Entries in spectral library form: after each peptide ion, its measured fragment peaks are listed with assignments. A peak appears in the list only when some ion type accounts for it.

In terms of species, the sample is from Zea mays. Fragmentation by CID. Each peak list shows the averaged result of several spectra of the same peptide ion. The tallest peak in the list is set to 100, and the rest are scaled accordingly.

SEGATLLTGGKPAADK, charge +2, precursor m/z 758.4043
m=262.1342 h=8 "y2"
m=274.0993 h=12 "b3"
m=286.1767 h=8 "internal-ATL"
m=345.1364 h=12 "b4"
m=501.2641 h=63 "y5"
m=541.2595 h=15 "b6-H2O"
m=577.8150 h=8 "y12-NH3 2+"
m=586.3258 h=21 "y12 2+"
m=650.3613 h=32 "y14 2+"
m=686.3733 h=13 "y7"
m=725.3910 h=11 "y8-H2O"
m=726.3769 h=14 "y8-NH3"
m=743.3920 h=90 "y8"
m=749.3981 h=12 "prec-H2O 2+"
m=749.8878 h=28 "prec-NH3 2+"
m=773.3905 h=8 "b8"
m=844.4405 h=100 "y9"
m=957.5249 h=65 "y10"
m=1070.6075 h=17 "y11"
m=1171.6512 h=21 "y12"
Posterior probability: 99%